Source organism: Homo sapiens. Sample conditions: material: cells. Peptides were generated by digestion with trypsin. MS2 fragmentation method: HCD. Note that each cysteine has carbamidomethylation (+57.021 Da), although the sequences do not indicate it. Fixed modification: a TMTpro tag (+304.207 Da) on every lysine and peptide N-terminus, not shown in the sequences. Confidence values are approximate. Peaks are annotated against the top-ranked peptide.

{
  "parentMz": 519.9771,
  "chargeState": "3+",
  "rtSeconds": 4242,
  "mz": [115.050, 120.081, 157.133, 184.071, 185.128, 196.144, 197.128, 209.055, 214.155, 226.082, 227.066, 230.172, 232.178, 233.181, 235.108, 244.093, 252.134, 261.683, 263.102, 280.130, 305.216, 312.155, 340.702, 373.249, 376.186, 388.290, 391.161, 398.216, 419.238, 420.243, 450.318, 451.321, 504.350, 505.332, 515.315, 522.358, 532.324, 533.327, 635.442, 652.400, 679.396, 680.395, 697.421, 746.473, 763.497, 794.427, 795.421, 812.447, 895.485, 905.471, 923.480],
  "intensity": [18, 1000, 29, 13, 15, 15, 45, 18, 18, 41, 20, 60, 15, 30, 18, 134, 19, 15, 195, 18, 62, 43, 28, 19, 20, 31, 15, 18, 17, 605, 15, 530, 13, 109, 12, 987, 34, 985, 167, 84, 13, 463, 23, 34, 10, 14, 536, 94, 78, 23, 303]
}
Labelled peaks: 451.321 -> y_1, 522.358 -> y_2, 261.683 -> y_2²⁺, 635.442 -> y_3, 763.497 -> y_4, 420.243 -> b_1, 533.327 -> b_2, 680.395 -> b_3, 795.421 -> b_4, 923.480 -> b_5, 504.350 -> y_2-H2O, 746.473 -> y_4-NH3, 515.315 -> b_2-H2O, 905.471 -> b_5-H2O, 505.332 -> a_2, 652.400 -> a_3, 895.485 -> a_5, 157.133 -> internal LA-CO, 185.128 -> internal LA, 235.108 -> internal FD-CO, 244.093 -> internal DQ, 263.102 -> internal FD, 376.186 -> internal IFD, 391.161 -> internal FDQ, 120.081 -> immonium F, 305.216 -> intact tag
Putative IDs:
  DIFDQLAK - 99%
Molecular formula: C59[13C]14H118N12[15N]4O20 | Theoretical neutral mass: 1556.9059 Da | Intensity explained: 90% | Bond coverage: 7 of 7 | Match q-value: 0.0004 | Measured neutral mass: 1556.909 Da